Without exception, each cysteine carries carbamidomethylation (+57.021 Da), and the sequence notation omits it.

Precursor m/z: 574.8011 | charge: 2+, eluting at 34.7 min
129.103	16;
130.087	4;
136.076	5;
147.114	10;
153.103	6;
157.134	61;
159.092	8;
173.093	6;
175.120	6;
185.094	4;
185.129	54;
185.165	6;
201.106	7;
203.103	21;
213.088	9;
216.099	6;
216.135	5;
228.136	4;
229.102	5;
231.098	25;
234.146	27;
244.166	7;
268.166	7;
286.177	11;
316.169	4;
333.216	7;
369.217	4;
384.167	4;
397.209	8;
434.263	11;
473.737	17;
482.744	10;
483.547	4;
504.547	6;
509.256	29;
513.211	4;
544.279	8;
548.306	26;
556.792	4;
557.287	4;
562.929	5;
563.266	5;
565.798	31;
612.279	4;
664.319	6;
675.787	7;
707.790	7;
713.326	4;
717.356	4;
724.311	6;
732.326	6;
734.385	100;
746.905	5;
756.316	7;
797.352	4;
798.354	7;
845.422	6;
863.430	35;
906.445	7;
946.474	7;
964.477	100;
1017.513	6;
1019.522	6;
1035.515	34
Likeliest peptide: LATEWNTVSK (99%)
Theoretical neutral mass: 1147.5873 Da; Protein: Lysophosphatidic acid receptor 1 (LPAR1, Q92633)
Assigned peaks: y1-H2O 129.103 | y1-NH3 130.087 | y1 147.114 | a2 157.134 | W immonium 159.092 | internal AT 173.093 | b2 185.129 | internal TE-CO 203.103 | internal TE-H2O 213.088 | internal NT 216.099 | y2-H2O 216.135 | internal TE 231.098 | y2 234.146 | b3-H2O 268.166 | b3 286.177 | y3 333.216 | b4-H2O 397.209 | y4 434.263 | y8-H2O++ 473.737 | y8++ 482.744 | y9-H2O++ 509.256 | y5 548.306 | prec-H2O++ 565.798 | y6-NH3 717.356 | y6 734.385 | y7-H2O 845.422 | y7 863.430 | y8-H2O 946.474 | y8 964.477 | y9-H2O 1017.513 | y9 1035.515

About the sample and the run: The analysed material came from Homo sapiens. Fragmentation method: HCD.